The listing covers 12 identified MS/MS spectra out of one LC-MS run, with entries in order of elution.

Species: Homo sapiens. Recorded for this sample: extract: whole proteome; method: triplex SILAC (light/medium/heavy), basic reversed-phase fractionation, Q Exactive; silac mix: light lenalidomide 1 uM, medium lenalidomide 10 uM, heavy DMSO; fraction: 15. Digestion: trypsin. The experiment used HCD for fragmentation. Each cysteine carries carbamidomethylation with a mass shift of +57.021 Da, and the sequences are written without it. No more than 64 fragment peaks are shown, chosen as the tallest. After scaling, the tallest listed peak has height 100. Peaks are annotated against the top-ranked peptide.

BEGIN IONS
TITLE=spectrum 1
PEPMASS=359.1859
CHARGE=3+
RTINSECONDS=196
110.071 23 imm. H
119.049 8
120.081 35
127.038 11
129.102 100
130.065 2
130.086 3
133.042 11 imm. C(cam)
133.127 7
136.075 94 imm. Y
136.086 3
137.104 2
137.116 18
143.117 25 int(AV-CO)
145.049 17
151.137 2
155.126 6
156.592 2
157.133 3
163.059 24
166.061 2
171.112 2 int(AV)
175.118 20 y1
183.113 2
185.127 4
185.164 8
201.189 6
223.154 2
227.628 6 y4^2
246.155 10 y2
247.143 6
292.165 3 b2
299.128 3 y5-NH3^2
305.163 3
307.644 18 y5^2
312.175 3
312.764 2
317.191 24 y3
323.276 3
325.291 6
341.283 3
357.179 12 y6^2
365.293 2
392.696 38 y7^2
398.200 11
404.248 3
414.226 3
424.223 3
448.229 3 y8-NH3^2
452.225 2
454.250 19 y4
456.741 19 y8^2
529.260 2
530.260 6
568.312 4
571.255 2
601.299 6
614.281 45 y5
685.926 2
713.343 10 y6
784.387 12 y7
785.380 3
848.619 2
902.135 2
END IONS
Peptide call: YKAVCHAAR
Posterior probability: 0.99
Precursor mass error: -3.2 ppm; Cleavages seen: 8 of 8; Observed mass: 1074.536 Da; Residues whose order the peaks leave open: none

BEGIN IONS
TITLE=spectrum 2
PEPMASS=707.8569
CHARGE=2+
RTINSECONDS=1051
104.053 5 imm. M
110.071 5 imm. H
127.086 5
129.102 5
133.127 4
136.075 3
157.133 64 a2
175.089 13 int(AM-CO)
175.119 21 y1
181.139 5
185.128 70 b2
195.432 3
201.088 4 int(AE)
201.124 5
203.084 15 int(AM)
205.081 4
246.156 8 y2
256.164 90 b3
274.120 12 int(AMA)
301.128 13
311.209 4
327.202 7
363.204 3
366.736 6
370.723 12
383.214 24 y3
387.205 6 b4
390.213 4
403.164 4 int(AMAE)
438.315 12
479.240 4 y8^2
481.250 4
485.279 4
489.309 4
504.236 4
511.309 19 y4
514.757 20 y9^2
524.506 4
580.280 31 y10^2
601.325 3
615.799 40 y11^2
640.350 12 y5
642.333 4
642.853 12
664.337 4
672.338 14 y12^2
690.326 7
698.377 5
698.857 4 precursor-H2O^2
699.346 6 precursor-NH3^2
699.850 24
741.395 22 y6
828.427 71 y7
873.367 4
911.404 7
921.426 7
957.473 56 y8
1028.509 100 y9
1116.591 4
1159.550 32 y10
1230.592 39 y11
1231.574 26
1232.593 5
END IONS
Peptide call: ALAMAESTEKHAR
Posterior probability: 0.99
Precursor mass error: -3.0 ppm; Cleavages seen: 12 of 12; Observed mass: 1413.699 Da; Residues whose order the peaks leave open: none

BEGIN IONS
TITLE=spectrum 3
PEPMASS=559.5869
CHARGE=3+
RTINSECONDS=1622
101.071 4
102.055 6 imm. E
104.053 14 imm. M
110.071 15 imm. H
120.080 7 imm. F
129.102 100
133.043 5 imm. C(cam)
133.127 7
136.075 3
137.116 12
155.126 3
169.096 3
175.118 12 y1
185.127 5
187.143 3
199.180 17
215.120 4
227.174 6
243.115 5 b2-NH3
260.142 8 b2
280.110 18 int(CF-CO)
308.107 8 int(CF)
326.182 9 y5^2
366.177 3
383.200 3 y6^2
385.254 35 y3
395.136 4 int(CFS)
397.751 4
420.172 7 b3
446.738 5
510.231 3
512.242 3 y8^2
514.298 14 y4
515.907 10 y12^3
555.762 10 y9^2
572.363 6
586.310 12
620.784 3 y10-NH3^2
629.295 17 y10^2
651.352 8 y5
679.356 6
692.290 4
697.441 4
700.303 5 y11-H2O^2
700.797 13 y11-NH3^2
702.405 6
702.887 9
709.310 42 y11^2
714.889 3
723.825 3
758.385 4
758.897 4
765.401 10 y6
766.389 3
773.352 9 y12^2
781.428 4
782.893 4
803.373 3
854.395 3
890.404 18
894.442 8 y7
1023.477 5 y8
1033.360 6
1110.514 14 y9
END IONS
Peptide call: MKCFSEENHEPLR
Posterior probability: 0.99
Precursor mass error: -3.4 ppm; Cleavages seen: 11 of 12; Observed mass: 1675.739 Da; Residues whose order the peaks leave open: P11-L12

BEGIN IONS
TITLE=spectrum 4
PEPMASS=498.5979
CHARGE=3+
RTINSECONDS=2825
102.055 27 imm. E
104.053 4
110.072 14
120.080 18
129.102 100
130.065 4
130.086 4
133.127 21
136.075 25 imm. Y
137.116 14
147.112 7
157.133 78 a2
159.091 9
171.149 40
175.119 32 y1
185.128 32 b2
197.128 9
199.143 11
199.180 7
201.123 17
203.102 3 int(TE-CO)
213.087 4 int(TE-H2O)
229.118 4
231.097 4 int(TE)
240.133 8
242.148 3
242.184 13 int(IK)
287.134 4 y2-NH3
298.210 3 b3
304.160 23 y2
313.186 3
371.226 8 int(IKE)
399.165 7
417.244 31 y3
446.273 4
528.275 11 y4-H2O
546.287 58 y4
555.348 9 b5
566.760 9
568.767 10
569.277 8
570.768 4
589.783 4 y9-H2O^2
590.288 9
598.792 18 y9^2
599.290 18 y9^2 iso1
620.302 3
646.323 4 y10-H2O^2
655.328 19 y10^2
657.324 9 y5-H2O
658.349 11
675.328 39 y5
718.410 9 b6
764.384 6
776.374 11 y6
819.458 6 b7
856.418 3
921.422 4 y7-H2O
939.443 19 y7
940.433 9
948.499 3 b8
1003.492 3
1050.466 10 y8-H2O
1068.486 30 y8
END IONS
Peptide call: ALIKEYTEEIER
Posterior probability: 0.99
Precursor mass error: -3.6 ppm; Cleavages seen: 10 of 11; Observed mass: 1492.772 Da; Residues whose order the peaks leave open: A1-L2

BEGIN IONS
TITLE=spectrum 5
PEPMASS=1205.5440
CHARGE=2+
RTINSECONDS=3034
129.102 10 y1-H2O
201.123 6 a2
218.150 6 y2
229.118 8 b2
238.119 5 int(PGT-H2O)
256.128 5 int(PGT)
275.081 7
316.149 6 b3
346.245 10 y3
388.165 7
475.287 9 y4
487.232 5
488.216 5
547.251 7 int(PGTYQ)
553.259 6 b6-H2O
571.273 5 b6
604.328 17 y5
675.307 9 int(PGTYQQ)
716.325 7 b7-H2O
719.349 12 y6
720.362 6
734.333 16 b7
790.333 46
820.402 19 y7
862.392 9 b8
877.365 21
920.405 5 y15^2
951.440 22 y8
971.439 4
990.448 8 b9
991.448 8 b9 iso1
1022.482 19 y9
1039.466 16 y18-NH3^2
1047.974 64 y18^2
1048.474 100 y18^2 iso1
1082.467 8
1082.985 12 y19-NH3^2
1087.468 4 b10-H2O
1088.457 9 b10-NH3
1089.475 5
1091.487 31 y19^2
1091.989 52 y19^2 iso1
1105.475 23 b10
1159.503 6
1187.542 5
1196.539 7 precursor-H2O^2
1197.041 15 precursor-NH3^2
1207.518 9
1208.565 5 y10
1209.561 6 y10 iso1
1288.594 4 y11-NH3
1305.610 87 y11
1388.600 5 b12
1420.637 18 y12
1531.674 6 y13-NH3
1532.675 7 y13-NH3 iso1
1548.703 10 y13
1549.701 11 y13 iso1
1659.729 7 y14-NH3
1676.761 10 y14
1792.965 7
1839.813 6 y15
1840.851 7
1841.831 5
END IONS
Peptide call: VESPGTYQQDPWAMTDEEKAK
Posterior probability: 0.99
Precursor mass error: -2.5 ppm; Cleavages seen: 16 of 20; Observed mass: 2409.073 Da; Residues whose order the peaks leave open: V1-E2, P4-T6, A20-K21

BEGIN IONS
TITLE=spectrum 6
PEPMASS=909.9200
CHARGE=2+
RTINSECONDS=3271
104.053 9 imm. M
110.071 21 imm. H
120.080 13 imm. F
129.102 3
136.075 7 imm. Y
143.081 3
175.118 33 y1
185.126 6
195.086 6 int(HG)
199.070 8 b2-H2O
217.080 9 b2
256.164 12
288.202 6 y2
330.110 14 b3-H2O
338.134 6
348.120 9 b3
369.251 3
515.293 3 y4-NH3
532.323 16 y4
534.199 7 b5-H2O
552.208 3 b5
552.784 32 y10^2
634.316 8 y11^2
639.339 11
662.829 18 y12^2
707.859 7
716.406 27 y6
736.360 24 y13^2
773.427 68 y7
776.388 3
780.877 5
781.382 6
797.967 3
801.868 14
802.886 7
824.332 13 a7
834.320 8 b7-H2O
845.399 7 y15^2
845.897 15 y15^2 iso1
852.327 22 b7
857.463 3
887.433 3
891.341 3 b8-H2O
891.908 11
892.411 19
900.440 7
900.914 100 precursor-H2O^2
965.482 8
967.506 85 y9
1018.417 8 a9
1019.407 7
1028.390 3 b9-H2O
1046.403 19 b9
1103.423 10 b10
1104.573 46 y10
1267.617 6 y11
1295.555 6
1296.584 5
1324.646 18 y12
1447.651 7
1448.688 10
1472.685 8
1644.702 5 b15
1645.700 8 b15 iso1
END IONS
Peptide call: ESMFGYHGHGPSPFLR
Posterior probability: 0.99
Precursor mass error: -2.9 ppm; Cleavages seen: 12 of 15; Observed mass: 1817.825 Da; Residues whose order the peaks leave open: G8-H9, P11-S12, P13-F14

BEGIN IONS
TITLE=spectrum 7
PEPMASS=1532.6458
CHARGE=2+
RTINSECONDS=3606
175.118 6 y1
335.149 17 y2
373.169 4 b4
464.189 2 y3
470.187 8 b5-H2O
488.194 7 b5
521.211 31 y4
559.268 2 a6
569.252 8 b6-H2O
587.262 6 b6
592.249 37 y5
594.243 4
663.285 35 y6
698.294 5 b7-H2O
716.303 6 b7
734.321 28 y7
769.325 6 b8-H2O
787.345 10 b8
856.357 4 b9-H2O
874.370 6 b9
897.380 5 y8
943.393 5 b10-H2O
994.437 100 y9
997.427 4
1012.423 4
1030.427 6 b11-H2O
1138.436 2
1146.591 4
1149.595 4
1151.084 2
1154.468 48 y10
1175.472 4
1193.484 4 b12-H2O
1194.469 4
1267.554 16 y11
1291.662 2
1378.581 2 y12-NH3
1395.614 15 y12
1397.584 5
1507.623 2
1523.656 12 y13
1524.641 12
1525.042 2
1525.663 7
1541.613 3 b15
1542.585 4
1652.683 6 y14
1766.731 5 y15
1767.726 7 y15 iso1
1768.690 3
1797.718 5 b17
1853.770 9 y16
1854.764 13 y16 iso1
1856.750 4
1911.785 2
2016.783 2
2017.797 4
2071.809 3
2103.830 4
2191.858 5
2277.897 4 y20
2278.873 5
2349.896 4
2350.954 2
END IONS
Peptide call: SGLDDVEASSSYSNEQQLCPYAAAGECR
Posterior probability: 0.99
Precursor mass error: -1.7 ppm; Cleavages seen: 22 of 27; Observed mass: 3063.277 Da; Residues whose order the peaks leave open: S1-D4, S10-Y12

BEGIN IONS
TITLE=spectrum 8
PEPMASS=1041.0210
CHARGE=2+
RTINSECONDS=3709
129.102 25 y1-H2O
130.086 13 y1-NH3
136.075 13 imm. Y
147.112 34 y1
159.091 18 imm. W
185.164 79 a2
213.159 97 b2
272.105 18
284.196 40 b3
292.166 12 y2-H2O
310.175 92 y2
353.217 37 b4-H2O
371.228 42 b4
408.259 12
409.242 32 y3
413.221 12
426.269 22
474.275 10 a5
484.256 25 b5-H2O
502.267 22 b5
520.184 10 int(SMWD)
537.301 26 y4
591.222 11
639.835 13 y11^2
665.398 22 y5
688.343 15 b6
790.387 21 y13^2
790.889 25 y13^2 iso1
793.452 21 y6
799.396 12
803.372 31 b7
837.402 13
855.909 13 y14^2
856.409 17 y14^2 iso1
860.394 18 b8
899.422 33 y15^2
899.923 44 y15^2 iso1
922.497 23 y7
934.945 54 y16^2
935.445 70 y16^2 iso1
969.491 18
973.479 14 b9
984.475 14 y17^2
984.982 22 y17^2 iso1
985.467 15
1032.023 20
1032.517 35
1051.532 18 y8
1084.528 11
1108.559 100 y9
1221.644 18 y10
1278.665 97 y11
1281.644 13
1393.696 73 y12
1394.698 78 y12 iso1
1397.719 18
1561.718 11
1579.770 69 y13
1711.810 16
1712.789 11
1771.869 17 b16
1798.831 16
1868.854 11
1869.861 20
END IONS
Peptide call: IVASMWDGLGEEQKQVYK
Posterior probability: 0.99
Precursor mass error: -1.2 ppm; Cleavages seen: 17 of 17; Observed mass: 2080.027 Da; Residues whose order the peaks leave open: none

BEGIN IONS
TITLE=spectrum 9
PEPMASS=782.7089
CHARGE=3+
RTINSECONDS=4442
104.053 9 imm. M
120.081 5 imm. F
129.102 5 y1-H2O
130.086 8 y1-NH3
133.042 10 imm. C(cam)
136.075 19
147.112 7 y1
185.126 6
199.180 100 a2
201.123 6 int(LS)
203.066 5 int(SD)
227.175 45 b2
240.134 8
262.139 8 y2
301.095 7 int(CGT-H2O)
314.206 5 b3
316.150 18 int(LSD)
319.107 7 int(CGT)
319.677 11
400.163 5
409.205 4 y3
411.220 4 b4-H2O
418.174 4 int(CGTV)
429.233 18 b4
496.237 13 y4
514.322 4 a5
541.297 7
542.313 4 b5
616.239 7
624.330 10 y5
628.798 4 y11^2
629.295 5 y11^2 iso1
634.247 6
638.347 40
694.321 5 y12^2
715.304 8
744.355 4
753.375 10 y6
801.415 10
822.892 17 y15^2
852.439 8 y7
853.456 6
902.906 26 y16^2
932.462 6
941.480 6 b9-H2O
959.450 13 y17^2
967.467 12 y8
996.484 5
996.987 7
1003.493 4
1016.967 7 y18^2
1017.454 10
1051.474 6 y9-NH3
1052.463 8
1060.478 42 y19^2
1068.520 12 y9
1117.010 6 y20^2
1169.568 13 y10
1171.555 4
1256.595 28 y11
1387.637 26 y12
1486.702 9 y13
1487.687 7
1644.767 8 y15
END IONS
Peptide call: LLSDLCGTVMSTTDVEKSFDK
Posterior probability: 0.99
Precursor mass error: -3.5 ppm; Cleavages seen: 19 of 20; Observed mass: 2345.105 Da; Residues whose order the peaks leave open: G7-T8

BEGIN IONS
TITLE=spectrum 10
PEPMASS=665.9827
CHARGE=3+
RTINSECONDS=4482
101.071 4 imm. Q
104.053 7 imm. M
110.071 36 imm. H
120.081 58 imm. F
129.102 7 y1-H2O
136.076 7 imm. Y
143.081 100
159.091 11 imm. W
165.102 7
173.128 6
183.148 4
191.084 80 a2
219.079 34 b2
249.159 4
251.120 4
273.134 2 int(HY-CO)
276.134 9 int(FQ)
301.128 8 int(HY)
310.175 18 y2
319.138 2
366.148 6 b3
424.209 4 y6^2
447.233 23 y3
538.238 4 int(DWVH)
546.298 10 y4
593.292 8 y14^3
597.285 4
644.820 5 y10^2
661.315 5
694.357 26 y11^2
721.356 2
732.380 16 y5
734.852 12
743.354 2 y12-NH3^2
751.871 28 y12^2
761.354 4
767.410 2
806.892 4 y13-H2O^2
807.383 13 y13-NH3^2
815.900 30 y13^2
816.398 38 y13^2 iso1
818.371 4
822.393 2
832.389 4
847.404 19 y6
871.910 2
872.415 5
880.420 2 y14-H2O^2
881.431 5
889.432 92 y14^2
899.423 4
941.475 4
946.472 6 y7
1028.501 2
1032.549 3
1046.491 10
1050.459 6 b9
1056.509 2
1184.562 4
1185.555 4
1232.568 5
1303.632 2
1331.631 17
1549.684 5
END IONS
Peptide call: SMFQDVRDAVDWVHYK
Posterior probability: 0.99
Precursor mass error: -2.3 ppm; Cleavages seen: 11 of 15; Observed mass: 1994.926 Da; Residues whose order the peaks leave open: S1-M2, R7-A9, Y15-K16

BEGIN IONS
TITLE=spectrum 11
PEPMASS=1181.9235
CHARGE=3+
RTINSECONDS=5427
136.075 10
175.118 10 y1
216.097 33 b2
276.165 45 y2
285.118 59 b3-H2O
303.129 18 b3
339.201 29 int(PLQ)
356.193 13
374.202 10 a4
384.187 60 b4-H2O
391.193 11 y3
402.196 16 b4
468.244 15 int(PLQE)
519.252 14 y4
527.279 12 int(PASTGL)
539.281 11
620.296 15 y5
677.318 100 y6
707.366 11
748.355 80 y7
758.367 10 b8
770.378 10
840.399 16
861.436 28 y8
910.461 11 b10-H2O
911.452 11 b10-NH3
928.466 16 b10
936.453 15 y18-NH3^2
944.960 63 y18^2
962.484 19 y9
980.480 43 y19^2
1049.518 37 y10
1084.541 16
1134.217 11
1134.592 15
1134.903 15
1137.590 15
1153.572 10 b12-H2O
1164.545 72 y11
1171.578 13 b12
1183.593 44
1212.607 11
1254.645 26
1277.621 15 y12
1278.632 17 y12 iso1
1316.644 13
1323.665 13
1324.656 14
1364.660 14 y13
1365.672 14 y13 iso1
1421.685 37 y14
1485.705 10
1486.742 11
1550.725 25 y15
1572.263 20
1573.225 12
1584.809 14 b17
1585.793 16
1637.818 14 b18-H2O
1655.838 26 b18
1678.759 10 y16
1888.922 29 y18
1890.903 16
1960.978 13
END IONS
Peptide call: SQSVPASTGLGWGSGLVAPLQEGSIDSTLAGTQDTR
Posterior probability: 0.99
Precursor mass error: -0.1 ppm; Cleavages seen: 24 of 35; Observed mass: 3542.749 Da; Residues whose order the peaks leave open: S1-Q2, P5-T8, G9-L10, G11-W12, G13-V17, P19-L20

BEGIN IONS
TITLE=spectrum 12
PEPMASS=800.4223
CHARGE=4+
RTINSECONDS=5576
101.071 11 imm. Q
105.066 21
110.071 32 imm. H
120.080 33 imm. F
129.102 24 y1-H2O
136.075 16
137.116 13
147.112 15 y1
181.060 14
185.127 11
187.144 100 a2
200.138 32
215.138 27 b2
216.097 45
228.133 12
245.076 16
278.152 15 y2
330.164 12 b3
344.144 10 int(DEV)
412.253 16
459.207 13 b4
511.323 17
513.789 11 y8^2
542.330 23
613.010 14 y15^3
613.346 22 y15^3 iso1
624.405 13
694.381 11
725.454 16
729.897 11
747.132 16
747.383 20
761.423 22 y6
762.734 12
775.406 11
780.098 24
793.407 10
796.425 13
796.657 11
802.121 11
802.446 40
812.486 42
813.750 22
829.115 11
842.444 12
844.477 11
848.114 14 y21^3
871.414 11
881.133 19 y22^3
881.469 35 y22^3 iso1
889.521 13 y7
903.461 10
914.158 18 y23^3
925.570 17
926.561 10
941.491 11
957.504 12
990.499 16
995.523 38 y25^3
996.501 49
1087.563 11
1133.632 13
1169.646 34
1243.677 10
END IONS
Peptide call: TIDEVVEKGFEDDRIEALLHKIEIQMK
Posterior probability: 0.90
Precursor mass error: -1.3 ppm; Cleavages seen: 11 of 26; Observed mass: 3197.660 Da; Residues whose order the peaks leave open: T1-I2, E7-D12, D13-L19, I22-Q25